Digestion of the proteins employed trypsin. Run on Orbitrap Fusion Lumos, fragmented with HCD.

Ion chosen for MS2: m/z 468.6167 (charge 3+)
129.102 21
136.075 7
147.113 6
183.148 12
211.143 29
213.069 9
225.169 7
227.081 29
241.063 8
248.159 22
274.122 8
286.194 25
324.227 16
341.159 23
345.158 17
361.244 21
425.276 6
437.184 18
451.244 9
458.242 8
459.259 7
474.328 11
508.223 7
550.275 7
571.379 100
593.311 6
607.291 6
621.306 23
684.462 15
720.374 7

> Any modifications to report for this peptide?
Yes. On the peptide: carbamidomethylation on C3.

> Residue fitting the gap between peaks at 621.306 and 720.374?
The spacing of 99.068 matches valine (V), whose residue mass is 99.068.

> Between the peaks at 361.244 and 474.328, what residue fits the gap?
The residue matching the gap of 113.084 is leucine or isoleucine (L/I), residue mass 113.084.

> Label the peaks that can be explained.
m/z 129.10: y1-H2O
m/z 136.08: imm Y
m/z 147.11: y1
m/z 183.15: LP-CO internal
m/z 211.14: LP internal
m/z 248.16: y2
m/z 274.12: LC(cam) internal
m/z 286.19: y5^2
m/z 324.23: LPL internal
m/z 345.16: C(cam)LA internal
m/z 361.24: y3
m/z 425.28: PLIT internal
m/z 437.18: b3
m/z 458.24: LC(cam)LA internal
m/z 474.33: y4
m/z 571.38: y5
m/z 593.31: a5
m/z 621.31: b5
m/z 684.46: y6
m/z 720.37: b6

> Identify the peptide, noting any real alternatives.
YLC(cam)LAVLPLITK 0.99

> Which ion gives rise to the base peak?
At m/z 571.379 the ion is y5, which denotes the last 5 residues (PLITK), charge 1+.

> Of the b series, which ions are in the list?
b3, b5 and b6.

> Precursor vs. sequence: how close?
The calculated m/z is 468.6159, so the error is +1.8 ppm.